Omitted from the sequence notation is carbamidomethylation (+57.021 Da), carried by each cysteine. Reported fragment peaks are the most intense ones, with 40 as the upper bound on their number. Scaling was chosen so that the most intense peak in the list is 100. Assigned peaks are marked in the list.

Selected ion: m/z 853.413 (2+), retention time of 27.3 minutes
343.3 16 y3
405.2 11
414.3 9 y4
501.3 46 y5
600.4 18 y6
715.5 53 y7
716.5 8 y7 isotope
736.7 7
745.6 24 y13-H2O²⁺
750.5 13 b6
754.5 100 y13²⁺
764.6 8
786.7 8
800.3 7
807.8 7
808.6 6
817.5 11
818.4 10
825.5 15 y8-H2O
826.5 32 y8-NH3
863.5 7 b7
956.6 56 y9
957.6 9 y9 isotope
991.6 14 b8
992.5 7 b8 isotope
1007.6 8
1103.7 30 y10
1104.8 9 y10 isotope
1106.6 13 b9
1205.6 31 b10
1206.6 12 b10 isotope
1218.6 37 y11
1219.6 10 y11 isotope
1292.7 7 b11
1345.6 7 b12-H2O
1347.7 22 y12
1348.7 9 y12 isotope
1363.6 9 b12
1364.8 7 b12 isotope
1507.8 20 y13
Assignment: VVCEDFLQDVSASTK[Label:13C(6)15N(2)], 99%
PTMs: a heavy SILAC label on K15 | Theoretical neutral mass: 1704.8120 Da | Intensity explained: 89% | Order not shown by the fragments: S13-K15

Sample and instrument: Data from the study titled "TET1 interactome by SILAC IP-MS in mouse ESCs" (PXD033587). Taxonomy: Mus musculus. Recorded for this sample: material: embryonic stem cells; silac mix: empty vector IP (light) vs Tet1 FLAG IP (heavy). Digestion: trypsin. Acquisition: CID on LTQ Orbitrap Velos. MS2 resolution: low (0.5 m/z tolerance).